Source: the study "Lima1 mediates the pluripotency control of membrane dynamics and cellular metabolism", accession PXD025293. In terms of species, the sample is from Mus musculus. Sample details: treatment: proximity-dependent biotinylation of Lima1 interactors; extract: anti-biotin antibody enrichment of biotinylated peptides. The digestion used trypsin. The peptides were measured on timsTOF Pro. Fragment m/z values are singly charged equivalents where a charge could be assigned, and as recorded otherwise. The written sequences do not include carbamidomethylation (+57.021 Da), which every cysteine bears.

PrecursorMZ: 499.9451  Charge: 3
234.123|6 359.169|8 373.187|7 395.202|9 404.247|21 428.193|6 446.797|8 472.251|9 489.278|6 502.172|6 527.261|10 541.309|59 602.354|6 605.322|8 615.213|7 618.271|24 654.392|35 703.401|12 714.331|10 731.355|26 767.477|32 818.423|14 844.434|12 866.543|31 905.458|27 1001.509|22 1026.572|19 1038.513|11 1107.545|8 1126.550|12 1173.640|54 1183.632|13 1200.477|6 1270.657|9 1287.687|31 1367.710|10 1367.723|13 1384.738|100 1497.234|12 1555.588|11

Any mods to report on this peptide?
No, nothing to report.

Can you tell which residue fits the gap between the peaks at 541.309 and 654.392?
gap=113.083; residue=leucine or isoleucine (L/I); residue mass=113.084

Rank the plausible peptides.
IPNFCVLLHGSLK
Reliability: 0.99

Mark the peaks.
{"359.169": "internal PNF", "373.187": "internal CVL", "395.202": "internal LHGS", "404.247": "y(4)", "472.251": "b(4)", "541.309": "y(5)", "618.271": "internal PNFCV", "654.392": "y(6)", "714.331": "b(6)-NH3", "731.355": "b(6)", "767.477": "y(7)", "844.434": "b(7)", "866.543": "y(8)", "1026.572": "y(9)", "1173.640": "y(10)", "1270.657": "y(11)-NH3", "1287.687": "y(11)", "1367.710": "y(12)-NH3", "1384.738": "y(12)"}

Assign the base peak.
The m/z 1384.738 peak is y(12), meaning the last 12 residues (PNFCVLLHGSLK), charge 1+.

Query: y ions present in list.
y4, y5, y6, y7, y8, y9, y10, y11 and y12.

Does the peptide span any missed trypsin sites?
No missed cleavages.